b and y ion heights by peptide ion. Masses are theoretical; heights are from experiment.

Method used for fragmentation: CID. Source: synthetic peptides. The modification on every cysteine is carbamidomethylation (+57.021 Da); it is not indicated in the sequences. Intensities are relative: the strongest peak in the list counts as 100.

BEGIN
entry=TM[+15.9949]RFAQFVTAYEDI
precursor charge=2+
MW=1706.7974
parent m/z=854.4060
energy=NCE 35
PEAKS
1. 247.13: 1 y2
2. 249.09: 1 b2
3. 376.17: 4 y3
4. 405.19: 2 b3
5. 499.25: 1 b8^2
6. 539.23: 21 y4
7. 549.77: 2 b9^2
8. 552.26: 5 b4
9. 585.29: 9 b10^2
10. 610.27: 12 y5
11. 623.30: 12 b5
12. 666.82: 19 b11^2
13. 711.32: 33 y6
14. 730.36: 2 y12^2
15. 731.35: 36 b12^2
16. 751.36: 23 b6
17. 788.86: 47 b13^2
18. 803.88: 4 y13^2
19. 810.39: 17 y7
20. 898.42: 20 b7
21. 957.46: 12 y8
22. 997.49: 100 b8
23. 1085.52: 7 y9
24. 1098.54: 34 b9
25. 1156.55: 2 y10
26. 1169.58: 71 b10
27. 1303.62: 2 y11
28. 1332.64: 37 b11
29. 1459.72: 3 y12
30. 1461.68: 4 b12
31. 1606.76: 1 y13
END

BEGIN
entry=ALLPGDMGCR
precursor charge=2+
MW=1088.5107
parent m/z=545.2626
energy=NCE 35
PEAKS
1. 175.12: 1 y1
2. 185.13: 10 b2
3. 298.21: 21 b3
4. 335.15: 1 y2
5. 392.17: 1 y3
6. 395.27: 1 b4
7. 396.66: 97 y7^2
8. 452.29: 1 b5
9. 453.20: 49 y8^2
10. 509.74: 1 y9^2
11. 523.21: 3 y4
12. 567.31: 1 b6
13. 638.24: 1 y5
14. 695.26: 2 y6
15. 698.35: 1 b7
16. 755.38: 1 b8
17. 792.31: 100 y7
18. 905.40: 5 y8
19. 915.41: 1 b9
END

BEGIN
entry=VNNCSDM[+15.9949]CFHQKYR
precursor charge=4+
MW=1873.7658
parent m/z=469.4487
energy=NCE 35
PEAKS
1. 156.10: 1 y3^3
2. 175.12: 1 y1
3. 214.12: 10 b2
4. 233.64: 1 y3^2
5. 244.47: 1 y5^3
6. 293.49: 1 y6^3
7. 297.67: 1 y4^2
8. 328.16: 4 b3
9. 338.18: 2 y2
10. 366.20: 4 y5^2
11. 395.85: 24 y8^3
12. 434.19: 8 y9^3
13. 439.74: 12 y6^2
14. 463.20: 34 y10^3
15. 466.28: 1 y3
16. 488.19: 4 b4
17. 513.20: 2 b12^3
18. 516.54: 13 y11^3
19. 519.75: 24 y7^2
20. 554.56: 81 y12^3
21. 567.56: 1 b13^3
22. 593.27: 100 y8^2
23. 650.78: 18 y9^2
24. 690.25: 4 b6
25. 694.30: 14 y10^2
26. 705.26: 1 b11^2
27. 731.39: 1 y5
28. 769.30: 1 b12^2
29. 774.31: 7 y11^2
30. 831.33: 1 y12^2
31. 837.29: 2 b7
32. 850.83: 1 b13^2
33. 878.46: 1 y6
34. 888.36: 1 y13^2
35. 1038.49: 1 y7
END

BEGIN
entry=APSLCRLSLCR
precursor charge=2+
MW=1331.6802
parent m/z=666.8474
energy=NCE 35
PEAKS
1. 256.13: 5 b3
2. 335.15: 9 y2
3. 343.18: 3 b6^2
4. 369.21: 5 b4
5. 402.73: 7 y6^2
6. 443.23: 4 b8^2
7. 448.23: 14 y3
8. 482.74: 8 y7^2
9. 529.24: 6 b5
10. 535.27: 41 y4
11. 539.29: 18 y8^2
12. 579.79: 10 b10^2
13. 582.80: 36 y9^2
14. 631.33: 29 y10^2
15. 648.35: 100 y5
16. 685.35: 21 b6
17. 798.43: 14 b7
18. 804.45: 5 y6
19. 885.46: 15 b8
20. 964.48: 3 y7
21. 998.55: 30 b9
22. 1077.57: 2 y8
23. 1158.58: 28 b10
24. 1164.60: 1 y9
END

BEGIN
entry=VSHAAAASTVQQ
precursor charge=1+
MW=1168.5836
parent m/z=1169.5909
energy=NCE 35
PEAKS
1. 374.20: 1 y3
2. 395.20: 1 b4
3. 466.24: 7 b5
4. 475.25: 1 y4
5. 537.28: 16 b6
6. 562.28: 2 y5
7. 608.32: 36 b7
8. 633.32: 3 y6
9. 695.35: 14 b8
10. 704.36: 5 y7
11. 775.39: 7 y8
12. 796.39: 21 b9
13. 846.43: 6 y9
14. 895.46: 80 b10
15. 983.49: 25 y10
16. 1023.52: 100 b11
17. 1070.52: 2 y11
END

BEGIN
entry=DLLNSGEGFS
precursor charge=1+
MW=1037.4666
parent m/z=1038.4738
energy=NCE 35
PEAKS
1. 310.14: 1 y3
2. 342.20: 1 b3
3. 439.18: 2 y4
4. 456.25: 2 b4
5. 496.20: 2 y5
6. 543.28: 4 b5
7. 583.24: 12 y6
8. 600.30: 2 b6
9. 697.28: 17 y7
10. 729.34: 17 b7
11. 786.36: 11 b8
12. 810.36: 20 y8
13. 923.45: 5 y9
14. 933.43: 100 b9
END

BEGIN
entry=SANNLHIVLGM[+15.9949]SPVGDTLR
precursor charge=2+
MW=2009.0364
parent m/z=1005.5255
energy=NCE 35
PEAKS
1. 288.20: 1 y2
2. 387.16: 2 b4
3. 389.25: 30 y3
4. 496.25: 1 y9^2
5. 500.25: 10 b5
6. 504.28: 4 y4
7. 510.29: 1 b10^2
8. 561.30: 17 y5
9. 581.30: 1 y11^2
10. 583.80: 1 b11^2
11. 627.32: 1 b12^2
12. 637.31: 46 b6
13. 660.37: 6 y6
14. 687.38: 1 y13^2
15. 725.38: 1 b14^2
16. 750.39: 81 b7
17. 753.89: 1 b15^2
18. 755.91: 11 y14^2
19. 757.42: 42 y7
20. 811.40: 7 b16^2
21. 812.45: 7 y15^2
22. 844.45: 35 y8
23. 849.46: 84 b8
24. 869.47: 9 y16^2
25. 918.47: 11 b18^2
26. 962.01: 7 y18^2
27. 962.54: 76 b9
28. 991.49: 16 y9
29. 1019.56: 8 b10
30. 1048.51: 100 y10
31. 1161.59: 71 y11
32. 1166.60: 13 b11
33. 1253.63: 17 b12
34. 1260.66: 91 y12
35. 1350.68: 1 b13
36. 1373.75: 39 y13
37. 1449.75: 9 b14
38. 1506.77: 2 b15
39. 1510.80: 31 y14
40. 1621.80: 13 b16
41. 1623.89: 12 y15
42. 1722.85: 1 b17
43. 1737.93: 1 y16
44. 1835.93: 3 b18
END

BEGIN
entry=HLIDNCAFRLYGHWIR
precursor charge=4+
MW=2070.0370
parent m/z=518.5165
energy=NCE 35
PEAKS
1. 175.12: 8 y1
2. 182.62: 1 b3^2
3. 204.45: 1 y4^3
4. 223.46: 15 y5^3
5. 240.13: 2 b4^2
6. 251.15: 27 b2
7. 277.81: 1 y6^3
8. 288.20: 8 y2
9. 297.16: 4 b5^2
10. 306.17: 12 y4^2
11. 315.51: 1 y7^3
12. 334.68: 4 y5^2
13. 364.23: 6 b3
14. 367.54: 2 y8^3
15. 376.52: 6 b9^3
16. 377.17: 7 b6^2
17. 412.69: 4 b7^2
18. 414.21: 3 b10^3
19. 416.22: 5 y6^2
20. 416.56: 5 y9^3
21. 440.24: 7 y10^3
22. 474.28: 51 y3
23. 479.26: 13 b4
24. 486.22: 30 b8^2
25. 487.57: 9 b12^3
26. 493.59: 15 y11^3
27. 531.60: 15 y12^3
28. 533.26: 12 b13^3
29. 550.81: 4 y8^2
30. 564.27: 12 b9^2
31. 569.94: 19 y13^3
32. 593.30: 10 b5
33. 595.29: 6 b14^3
34. 607.64: 100 y14^3
35. 611.34: 9 y4
36. 620.82: 7 b10^2
37. 624.34: 35 y9^2
38. 632.98: 3 b15^3
39. 645.33: 45 y15^3
40. 659.86: 47 y10^2
41. 668.36: 14 y5
42. 702.35: 7 b11^2
43. 730.86: 46 b12^2
44. 739.88: 16 y11^2
45. 753.33: 5 b6
46. 796.90: 18 y12^2
47. 799.39: 12 b13^2
48. 824.37: 2 b7
49. 831.43: 3 y6
50. 854.41: 51 y13^2
51. 892.43: 1 b14^2
52. 910.95: 2 y14^2
53. 944.51: 1 y7
54. 971.44: 1 b8
55. 1100.61: 1 y8
56. 1597.77: 1 b13
END